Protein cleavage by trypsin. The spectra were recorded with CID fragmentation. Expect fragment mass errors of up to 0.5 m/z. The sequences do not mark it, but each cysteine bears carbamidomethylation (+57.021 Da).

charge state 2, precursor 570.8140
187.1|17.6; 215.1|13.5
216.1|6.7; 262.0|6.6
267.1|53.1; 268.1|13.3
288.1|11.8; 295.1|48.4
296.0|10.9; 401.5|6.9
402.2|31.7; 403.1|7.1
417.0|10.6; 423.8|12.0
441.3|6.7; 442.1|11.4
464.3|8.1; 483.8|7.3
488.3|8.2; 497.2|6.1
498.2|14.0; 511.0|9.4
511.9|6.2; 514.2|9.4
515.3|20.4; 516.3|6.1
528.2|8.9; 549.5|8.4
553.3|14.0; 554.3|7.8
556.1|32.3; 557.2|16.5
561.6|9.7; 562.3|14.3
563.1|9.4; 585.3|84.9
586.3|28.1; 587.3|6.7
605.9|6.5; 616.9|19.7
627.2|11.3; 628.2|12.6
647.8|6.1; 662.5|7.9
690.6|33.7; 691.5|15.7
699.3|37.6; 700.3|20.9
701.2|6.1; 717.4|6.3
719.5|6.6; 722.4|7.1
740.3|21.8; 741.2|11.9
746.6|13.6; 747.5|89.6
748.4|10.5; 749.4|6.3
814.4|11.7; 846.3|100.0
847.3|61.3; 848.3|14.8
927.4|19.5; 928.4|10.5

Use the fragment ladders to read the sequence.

The precursor's neutral mass is 1139.613 Da, given m/z 570.8140 and charge 2+.

The y-ion series, read from the C-terminus, with a start of 19.018 (water plus a proton):
y2 288.1: +269.1 = possibly L/I + R
y4 488.3: +200.2 = possibly A + E, or L/I + S, or T + V
y5 585.3: +97.0 = P
y6 699.3: +114.0 = N
y7 846.3: +147.0 = F
From the end of the y ladder to the whole peptide (MH+): 294.3 = possibly F + F, or F + M(+15.99), or M + Y, or M(+15.99) + M(+15.99)

The b ladder begins at 1.007 (a proton) and is read from the N-terminus:
b2 295.1: +294.1 = possibly F + F, or F + M(+15.99), or M + Y, or M(+15.99) + M(+15.99)
b3 442.1: +147.0 = F
b4 556.1: +114.0 = N
b6 740.3: +184.2 = possibly A + L/I, or P + S
Subtract the last b ion from the whole peptide (MH+, less water): 382.3 = an unread stretch

From b 740.3, y 488.3 and the neutral mass: 87.0 = S
From b 740.3, y 288.1 and the neutral mass: 113.2 = L/I

These singly charged ions give only part of the sequence: <gap 294.1>FNPSL<gap 269.1>. Leu and Ile weigh the same, so both are written L.

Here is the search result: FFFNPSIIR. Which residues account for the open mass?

294.1 Da is FF, whose residues add up to 294.137.
269.1 Da is IR, whose residues add up to 269.185.
Total: 1139.613 Da calculated, 1139.613 Da from the precursor.

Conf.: 0.99
Peak annotations: 267.1: a2 | 288.1: y2 | 295.1: b2 | 423.8: y7^2+ | 442.1: b3 | 488.3: y4 | 497.2: y8^2+ | 556.1: b4 | 561.6: prec-H2O^2+ | 585.3: y5 | 586.3: y5 isotope | 699.3: y6 | 700.3: y6 isotope | 740.3: b6 | 741.2: b6 isotope | 846.3: y7 | 847.3: y7 isotope